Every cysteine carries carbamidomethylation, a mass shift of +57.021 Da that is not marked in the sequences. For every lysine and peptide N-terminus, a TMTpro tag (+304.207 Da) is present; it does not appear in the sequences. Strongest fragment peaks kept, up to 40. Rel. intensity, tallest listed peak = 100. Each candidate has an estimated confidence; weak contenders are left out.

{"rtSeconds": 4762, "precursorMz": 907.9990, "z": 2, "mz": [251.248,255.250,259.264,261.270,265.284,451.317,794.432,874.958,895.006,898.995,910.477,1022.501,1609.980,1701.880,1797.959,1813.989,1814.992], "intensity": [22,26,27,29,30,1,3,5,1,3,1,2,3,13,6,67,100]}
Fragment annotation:
mz,ion
451.317,y1 +K
1022.501,b6
898.995,parent-H2O 2+
1814.992,parent
Possible identities:
1. CQSNLDTLQK (possible)
Observed mass: 1813.983 Da

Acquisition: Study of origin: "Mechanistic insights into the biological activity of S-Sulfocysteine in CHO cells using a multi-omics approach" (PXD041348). The sample was prepared from Cricetulus griseus. Sample details: run type: fraction series; strain: CHO-K1 GS; material: cells; extract: tryptic peptides, high pH reversed-phase fraction; fraction: fraction 3. Digestion of the proteins employed trypsin. Which instrument? timsTOF Pro.